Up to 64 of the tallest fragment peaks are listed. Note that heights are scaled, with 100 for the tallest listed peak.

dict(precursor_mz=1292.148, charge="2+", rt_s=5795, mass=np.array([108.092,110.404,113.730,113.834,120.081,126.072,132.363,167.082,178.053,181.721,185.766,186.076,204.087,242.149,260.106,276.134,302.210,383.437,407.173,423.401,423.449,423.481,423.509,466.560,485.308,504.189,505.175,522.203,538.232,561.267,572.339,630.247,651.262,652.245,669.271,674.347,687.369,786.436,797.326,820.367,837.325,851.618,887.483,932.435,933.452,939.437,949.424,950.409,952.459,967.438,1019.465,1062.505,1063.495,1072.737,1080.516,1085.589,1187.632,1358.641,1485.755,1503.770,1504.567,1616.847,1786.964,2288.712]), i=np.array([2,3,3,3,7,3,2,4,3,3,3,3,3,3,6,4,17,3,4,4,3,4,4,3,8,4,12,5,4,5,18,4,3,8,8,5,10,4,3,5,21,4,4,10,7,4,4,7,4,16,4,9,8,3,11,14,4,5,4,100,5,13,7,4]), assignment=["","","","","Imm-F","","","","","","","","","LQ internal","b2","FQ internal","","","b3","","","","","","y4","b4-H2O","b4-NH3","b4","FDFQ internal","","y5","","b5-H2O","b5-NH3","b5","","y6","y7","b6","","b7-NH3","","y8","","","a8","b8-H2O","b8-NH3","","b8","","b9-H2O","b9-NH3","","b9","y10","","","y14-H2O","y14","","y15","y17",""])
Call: QMFDFQGLIPGYTPTTVDSPLQK
Confidence: 0.99
Elemental formula: C118H179N27O36S | Matched intensity: 70% | Precursor neutral mass: 2582.281 Da | Residues the ladder does not order: Q1-M2, G7-L8, P10-T13, P14-T15, P20-K23

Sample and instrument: Source organism: Homo sapiens. Sample conditions: strain: NB4; material: cells; extract: neutravidin pulldown of biotinylated proteins; method: BioID, label-free DDA, Q Exactive HF-X. Protease: trypsin. The data were collected using HCD fragmentation.